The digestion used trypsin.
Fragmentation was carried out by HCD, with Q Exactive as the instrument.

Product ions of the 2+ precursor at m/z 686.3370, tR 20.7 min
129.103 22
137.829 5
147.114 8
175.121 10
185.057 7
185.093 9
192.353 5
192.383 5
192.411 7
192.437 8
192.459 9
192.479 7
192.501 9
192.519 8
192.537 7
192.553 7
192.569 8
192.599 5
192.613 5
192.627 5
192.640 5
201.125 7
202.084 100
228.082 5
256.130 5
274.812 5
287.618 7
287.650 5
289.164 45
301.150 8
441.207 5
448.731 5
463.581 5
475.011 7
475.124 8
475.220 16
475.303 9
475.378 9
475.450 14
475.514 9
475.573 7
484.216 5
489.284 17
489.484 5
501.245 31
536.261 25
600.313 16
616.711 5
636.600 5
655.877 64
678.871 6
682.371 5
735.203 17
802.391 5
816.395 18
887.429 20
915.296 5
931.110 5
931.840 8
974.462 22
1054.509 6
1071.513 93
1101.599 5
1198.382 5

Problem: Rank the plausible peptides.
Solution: SNVPSASEVPDNR - near certain, 99%

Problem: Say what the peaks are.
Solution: 175.121 (y1) | 185.057 (b2-NH3) | 185.093 (int PS) | 202.084 (b2) | 256.130 (int PSA) | 289.164 (y2) | 301.150 (b3) | 484.216 (y4-NH3) | 501.245 (y4) | 536.261 (y10^2) | 600.313 (y5) | 816.395 (y7) | 887.429 (y8) | 974.462 (y9) | 1071.513 (y10)

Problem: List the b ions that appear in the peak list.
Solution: b2 and b3.